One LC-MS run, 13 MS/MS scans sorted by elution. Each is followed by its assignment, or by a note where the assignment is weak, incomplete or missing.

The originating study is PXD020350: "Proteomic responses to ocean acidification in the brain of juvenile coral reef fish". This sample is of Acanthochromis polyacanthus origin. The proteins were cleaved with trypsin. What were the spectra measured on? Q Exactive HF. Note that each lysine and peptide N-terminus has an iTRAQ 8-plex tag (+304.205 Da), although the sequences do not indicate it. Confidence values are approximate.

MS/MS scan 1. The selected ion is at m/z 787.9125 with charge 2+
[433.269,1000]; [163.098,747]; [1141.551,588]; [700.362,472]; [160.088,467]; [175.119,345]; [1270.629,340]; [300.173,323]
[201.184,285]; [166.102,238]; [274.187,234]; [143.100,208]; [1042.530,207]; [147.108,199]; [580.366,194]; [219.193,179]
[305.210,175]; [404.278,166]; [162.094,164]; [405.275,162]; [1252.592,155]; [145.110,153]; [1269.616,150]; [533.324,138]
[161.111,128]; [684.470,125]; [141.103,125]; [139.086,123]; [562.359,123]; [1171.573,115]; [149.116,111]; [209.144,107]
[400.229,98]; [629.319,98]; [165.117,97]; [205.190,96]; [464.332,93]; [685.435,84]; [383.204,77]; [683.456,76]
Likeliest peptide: QPTQDAPEEVR at M+1 (confidence 99%)
Ions assigned:
- 433.269: b1
- 1141.551: y10
- 700.362: y6
- 175.119: y1
- 274.187: y2
- 1042.530: b7
- 305.210: tag ion
- 405.275: a1
- 1171.573: b8
- 629.319: y5

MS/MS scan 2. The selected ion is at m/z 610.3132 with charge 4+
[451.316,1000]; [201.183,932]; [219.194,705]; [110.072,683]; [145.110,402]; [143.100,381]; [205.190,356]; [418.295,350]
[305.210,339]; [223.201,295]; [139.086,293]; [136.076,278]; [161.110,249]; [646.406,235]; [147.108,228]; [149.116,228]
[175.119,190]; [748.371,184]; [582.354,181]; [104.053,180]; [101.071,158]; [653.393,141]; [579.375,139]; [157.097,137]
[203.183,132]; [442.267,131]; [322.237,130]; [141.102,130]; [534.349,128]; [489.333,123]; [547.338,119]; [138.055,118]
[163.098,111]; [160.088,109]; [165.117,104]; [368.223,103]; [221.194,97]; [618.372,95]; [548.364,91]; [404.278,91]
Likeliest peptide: LAEQAERYDDM(ox)AAAMK at M+1 (confidence 60%); or anything else (confidence 40%)
Ions assigned:
- 451.316: y1
- 418.295: b1
- 305.210: tag ion
- 136.076: imm(Y)
- 748.371: b10++
- 582.354: y2
- 104.053: imm(M)
- 101.071: imm(Q)
- 653.393: y3
- 489.333: b2
- 618.372: b3

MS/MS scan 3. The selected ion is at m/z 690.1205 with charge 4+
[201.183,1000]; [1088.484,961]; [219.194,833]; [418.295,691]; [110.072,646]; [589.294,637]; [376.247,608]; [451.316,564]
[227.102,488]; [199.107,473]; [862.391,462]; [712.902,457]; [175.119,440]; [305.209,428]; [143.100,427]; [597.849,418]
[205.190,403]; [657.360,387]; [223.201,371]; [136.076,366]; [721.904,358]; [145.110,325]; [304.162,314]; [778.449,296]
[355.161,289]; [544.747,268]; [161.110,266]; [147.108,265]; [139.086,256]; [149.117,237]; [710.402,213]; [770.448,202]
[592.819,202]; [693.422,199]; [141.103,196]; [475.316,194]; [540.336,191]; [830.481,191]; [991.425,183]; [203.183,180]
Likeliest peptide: AVGKDDFTLIPEGTN(deam)GVEER at M+1 (confidence 90%)
Ions assigned:
- 1088.484: y10
- 589.294: y5
- 376.247: b1
- 862.391: y8
- 712.902: b8-H2O++
- 175.119: y1
- 305.209: tag ion
- 597.849: b6++
- 721.904: b8++
- 304.162: y2
- 778.449: b9++
- 544.747: y10++
- 475.316: b2
- 540.336: b5++
- 991.425: y9

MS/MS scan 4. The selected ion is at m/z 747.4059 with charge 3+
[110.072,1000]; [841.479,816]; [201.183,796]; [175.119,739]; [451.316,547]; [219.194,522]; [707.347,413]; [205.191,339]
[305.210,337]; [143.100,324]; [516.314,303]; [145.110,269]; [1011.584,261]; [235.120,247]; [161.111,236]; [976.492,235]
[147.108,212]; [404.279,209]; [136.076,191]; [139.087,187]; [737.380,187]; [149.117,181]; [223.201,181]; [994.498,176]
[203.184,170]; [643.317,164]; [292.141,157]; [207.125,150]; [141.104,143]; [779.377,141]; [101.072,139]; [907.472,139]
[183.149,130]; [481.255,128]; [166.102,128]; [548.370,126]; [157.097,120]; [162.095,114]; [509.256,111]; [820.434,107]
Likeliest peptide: GTEDISSPHGIPLDLLDR at M+1 (confidence 99%)
Ions assigned:
- 110.072: imm(H)
- 841.479: y7
- 175.119: y1
- 707.347: b4
- 516.314: y4
- 1011.584: y9
- 976.492: b7-H2O
- 994.498: b7
- 643.317: b10++
- 292.141: internal-PHG
- 907.472: b6
- 820.434: b5

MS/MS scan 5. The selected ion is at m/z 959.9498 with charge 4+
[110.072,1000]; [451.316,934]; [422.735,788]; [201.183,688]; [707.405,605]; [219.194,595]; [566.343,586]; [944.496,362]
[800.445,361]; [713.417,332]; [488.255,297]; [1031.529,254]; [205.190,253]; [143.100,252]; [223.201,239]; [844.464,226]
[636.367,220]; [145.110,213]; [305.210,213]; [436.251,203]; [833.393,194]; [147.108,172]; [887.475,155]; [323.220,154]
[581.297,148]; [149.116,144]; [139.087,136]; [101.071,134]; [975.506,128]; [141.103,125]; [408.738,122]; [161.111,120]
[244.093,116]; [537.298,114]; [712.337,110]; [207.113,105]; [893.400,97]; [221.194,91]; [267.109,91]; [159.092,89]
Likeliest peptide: MTVAHMWFDNQIHEADTTEDQSGSSFDK at M+1 (confidence 95%)
Ions assigned:
- 110.072: imm(H)
- 451.316: y1
- 422.735: b5++
- 707.405: b4
- 566.343: y2
- 944.496: y6
- 800.445: y4
- 713.417: y3
- 488.255: b6++
- 1031.529: y7
- 844.464: b5
- 636.367: b3
- 305.210: tag ion
- 436.251: b1
- 833.393: b11++
- 887.475: y5
- 581.297: b7++
- 101.071: imm(Q)
- 975.506: b6
- 244.093: internal-DQ
- 537.298: b2
- 712.337: b9++
- 267.109: internal-HE
- 159.092: imm(W)

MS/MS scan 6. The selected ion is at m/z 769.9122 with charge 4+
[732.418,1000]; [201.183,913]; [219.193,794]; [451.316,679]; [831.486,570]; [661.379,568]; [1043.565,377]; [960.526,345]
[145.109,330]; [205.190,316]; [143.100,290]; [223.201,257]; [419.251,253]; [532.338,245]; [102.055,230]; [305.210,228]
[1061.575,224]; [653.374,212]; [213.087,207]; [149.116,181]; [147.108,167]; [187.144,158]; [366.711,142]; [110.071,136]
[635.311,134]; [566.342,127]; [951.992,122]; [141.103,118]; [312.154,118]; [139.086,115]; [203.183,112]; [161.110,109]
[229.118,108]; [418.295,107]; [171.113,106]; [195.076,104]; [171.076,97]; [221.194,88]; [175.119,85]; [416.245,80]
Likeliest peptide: NLEPERIIGATDSSGELM(ox)FLMK at M+1 (confidence 30%); or NLEPERIIGATDSSGELMFLM(ox)K at M+1 (confidence 25%); or anything else (confidence 45%)
Ions assigned, taking the likeliest candidate:
- 451.316: y1
- 661.379: b3
- 1043.565: b6
- 419.251: b1
- 532.338: b2
- 102.055: imm(E)
- 305.210: tag ion

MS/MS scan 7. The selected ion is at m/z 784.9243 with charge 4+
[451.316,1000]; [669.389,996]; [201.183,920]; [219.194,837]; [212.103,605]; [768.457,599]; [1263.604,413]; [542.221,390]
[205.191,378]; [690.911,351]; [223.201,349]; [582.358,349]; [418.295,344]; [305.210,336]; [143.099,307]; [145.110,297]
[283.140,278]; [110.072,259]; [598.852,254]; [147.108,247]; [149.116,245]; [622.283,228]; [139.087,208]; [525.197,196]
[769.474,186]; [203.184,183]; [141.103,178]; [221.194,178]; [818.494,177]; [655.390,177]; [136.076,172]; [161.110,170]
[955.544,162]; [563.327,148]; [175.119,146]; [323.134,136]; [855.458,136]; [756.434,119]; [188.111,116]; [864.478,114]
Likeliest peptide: LLTGEHIGALAMSEPNAGSDVVSMK at M+1 (confidence 95%)
Ions assigned:
- 451.316: y1
- 669.389: y3
- 212.103: internal-PN
- 768.457: y4
- 542.221: internal-PNAGSD
- 690.911: b11++
- 582.358: y2
- 418.295: b1
- 305.210: tag ion
- 283.140: internal-PNA
- 110.072: imm(H)
- 598.852: b9++
- 818.494: b5
- 655.390: b10++
- 955.544: b6
- 563.327: b8++
- 855.458: b14-H2O++
- 756.434: b12++
- 864.478: b14++

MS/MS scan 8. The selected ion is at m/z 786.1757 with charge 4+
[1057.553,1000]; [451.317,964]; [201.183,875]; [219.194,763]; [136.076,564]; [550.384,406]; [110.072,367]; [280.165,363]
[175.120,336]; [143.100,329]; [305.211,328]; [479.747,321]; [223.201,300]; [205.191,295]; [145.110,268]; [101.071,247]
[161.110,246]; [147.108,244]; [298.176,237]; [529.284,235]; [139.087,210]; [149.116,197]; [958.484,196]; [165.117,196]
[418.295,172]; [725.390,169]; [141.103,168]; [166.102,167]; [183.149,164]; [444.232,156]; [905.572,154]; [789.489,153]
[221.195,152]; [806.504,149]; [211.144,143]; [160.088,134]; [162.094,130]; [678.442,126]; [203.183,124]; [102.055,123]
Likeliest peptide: THTQDAVPLSLGQEFSGYVQQVK at M+1 (confidence 85%); or anything else (confidence 15%)
Ions assigned:
- 1057.553: b7
- 451.317: y1
- 136.076: imm(Y)
- 550.384: y2
- 110.072: imm(H)
- 280.165: internal-PLS-H2O
- 305.211: tag ion
- 479.747: b6++
- 101.071: imm(Q)
- 298.176: internal-PLS
- 529.284: b7++
- 958.484: b6
- 725.390: b11-H2O++
- 183.149: internal-PL-CO
- 444.232: b5++
- 905.572: y5
- 806.504: y4
- 211.144: internal-PL
- 678.442: y3
- 102.055: imm(E)

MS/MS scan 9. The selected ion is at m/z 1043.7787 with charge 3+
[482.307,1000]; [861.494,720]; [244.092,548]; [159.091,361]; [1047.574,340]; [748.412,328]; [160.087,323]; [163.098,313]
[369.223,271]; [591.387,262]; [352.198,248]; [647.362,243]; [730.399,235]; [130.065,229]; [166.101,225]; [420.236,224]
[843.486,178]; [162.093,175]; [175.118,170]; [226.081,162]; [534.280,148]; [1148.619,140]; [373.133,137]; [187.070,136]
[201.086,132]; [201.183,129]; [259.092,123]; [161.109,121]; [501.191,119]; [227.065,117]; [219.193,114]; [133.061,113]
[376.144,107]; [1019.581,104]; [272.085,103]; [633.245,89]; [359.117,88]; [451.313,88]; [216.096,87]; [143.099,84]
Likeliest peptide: DNLTLWTSDSAAEEGDGGEGGEAGENEN at M+1 (confidence 90%)
Ions assigned:
- 861.494: b5
- 244.092: y2-H2O
- 159.091: imm(W)
- 1047.574: b6
- 748.412: b4
- 647.362: b3
- 730.399: b4-H2O
- 420.236: b1
- 843.486: b5-H2O
- 534.280: b2
- 1148.619: b7
- 373.133: internal-ENE
- 187.070: internal-EG
- 201.086: internal-AE
- 259.092: internal-EE
- 133.061: y1
- 376.144: y3
- 1019.581: a6
- 633.245: y6
- 359.117: y3-NH3

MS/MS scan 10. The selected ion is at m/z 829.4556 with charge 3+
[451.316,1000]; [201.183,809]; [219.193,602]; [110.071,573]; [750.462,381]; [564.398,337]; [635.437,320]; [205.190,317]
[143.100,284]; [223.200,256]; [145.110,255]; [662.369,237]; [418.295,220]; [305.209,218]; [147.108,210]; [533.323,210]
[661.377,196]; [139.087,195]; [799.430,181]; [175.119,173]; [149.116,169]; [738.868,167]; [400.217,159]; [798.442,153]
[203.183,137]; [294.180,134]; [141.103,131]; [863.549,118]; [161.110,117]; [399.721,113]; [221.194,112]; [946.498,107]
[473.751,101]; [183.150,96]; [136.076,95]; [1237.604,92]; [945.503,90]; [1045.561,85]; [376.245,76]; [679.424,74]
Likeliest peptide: LN(deam)EHFVNTTDFLDAIK (confidence 95%)
Ions assigned:
- 451.316: y1
- 110.071: imm(H)
- 750.462: y4
- 564.398: y2
- 635.437: y3
- 662.369: b3
- 418.295: b1
- 533.323: b2
- 799.430: b4
- 738.868: b10++
- 400.217: b4++
- 863.549: y5
- 946.498: b5
- 473.751: b5++
- 1045.561: b6

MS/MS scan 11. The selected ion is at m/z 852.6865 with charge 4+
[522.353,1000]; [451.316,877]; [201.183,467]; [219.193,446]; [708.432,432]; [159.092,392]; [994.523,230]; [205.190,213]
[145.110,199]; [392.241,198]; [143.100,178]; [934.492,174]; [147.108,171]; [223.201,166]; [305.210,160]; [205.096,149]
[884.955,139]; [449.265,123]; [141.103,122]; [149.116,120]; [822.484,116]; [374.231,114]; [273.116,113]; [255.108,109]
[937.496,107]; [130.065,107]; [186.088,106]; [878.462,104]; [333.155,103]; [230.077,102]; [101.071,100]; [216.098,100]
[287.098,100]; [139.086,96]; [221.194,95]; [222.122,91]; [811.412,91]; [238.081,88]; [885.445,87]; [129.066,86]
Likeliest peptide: SGPFGQLFRPDN(deam)FVFGQSGAGNNWAK (confidence 60%); or SGPFGQIFRPDNFVFGQSGAGN(deam)NWAK (confidence 10%); or SGPFGQLFRPDNFVFGQSGAGN(deam)NWAK (confidence 10%); or SGPFGQLFRPDNFVFGQSGAGNN(deam)WAK (confidence 5%); or anything else (confidence 15%)
Ions assigned, taking the likeliest candidate:
- 522.353: y2
- 451.316: y1
- 708.432: y3
- 159.092: imm(W)
- 392.241: b1
- 934.492: b14++
- 305.210: tag ion
- 205.096: internal-FG
- 884.955: b13++
- 449.265: b2
- 822.484: y4
- 273.116: internal-GQS
- 255.108: internal-GQS-H2O
- 186.088: internal-GQ
- 878.462: b6
- 333.155: internal-FGQ
- 101.071: imm(Q)
- 216.098: internal-QS
- 811.412: b12++
- 885.445: y14-NH3++
- 129.066: internal-GA

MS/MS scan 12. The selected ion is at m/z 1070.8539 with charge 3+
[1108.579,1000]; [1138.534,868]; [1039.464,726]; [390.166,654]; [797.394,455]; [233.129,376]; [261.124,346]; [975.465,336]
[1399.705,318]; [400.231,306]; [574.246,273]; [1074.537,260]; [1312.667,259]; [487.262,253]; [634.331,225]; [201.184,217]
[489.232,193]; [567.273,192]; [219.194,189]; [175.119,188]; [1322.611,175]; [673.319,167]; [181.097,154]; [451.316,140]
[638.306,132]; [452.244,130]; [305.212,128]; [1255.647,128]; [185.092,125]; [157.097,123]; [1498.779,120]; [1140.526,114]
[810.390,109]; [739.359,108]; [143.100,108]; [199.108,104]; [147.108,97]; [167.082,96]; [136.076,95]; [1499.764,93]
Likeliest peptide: M(ox)DATANDVPSPYEVSGFPTIYFSPAGR at M+1 (confidence 99%)
Ions assigned:
- 1108.579: y10
- 1138.534: b8
- 1039.464: b7
- 390.166: internal-PYE
- 797.394: y7
- 233.129: internal-PY-CO
- 261.124: internal-PY
- 975.465: b7-CH4SO
- 1399.705: y13
- 400.231: y4
- 574.246: internal-PSPYE
- 1074.537: b8-CH4SO
- 1312.667: y12
- 487.262: y5
- 634.331: y6
- 489.232: internal-PYEV
- 567.273: b2
- 175.119: y1
- 1322.611: b10
- 673.319: internal-PSPYEV
- 181.097: internal-PT-H2O
- 638.306: b3
- 452.244: b1
- 305.212: tag ion
- 1255.647: y11
- 185.092: internal-PS
- 157.097: internal-PS-CO
- 1498.779: y14
- 810.390: b5
- 739.359: b4
- 199.108: internal-PT
- 167.082: internal-PS-H2O
- 136.076: imm(Y)

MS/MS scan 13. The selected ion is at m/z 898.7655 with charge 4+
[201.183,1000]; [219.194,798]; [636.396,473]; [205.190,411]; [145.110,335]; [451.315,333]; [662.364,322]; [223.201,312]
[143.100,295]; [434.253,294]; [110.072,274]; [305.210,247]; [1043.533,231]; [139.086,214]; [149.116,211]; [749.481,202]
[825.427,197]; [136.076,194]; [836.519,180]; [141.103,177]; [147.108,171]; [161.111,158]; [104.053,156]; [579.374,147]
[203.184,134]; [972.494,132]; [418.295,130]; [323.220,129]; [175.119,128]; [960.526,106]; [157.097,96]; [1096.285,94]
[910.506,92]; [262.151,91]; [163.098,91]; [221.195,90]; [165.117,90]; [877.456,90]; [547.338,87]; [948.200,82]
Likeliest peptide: ELDYFAMALEKPQRPFLAILGGAK at M+1 (confidence 95%)
Ions assigned:
- 636.396: y4
- 451.315: y1
- 662.364: b3
- 434.253: b1
- 305.210: tag ion
- 1043.533: b6
- 749.481: y5
- 825.427: b4
- 136.076: imm(Y)
- 836.519: y13++
- 104.053: imm(M)
- 579.374: y3
- 972.494: b5
- 960.526: b11++
- 910.506: b18+++
- 547.338: b2
- 948.200: b19+++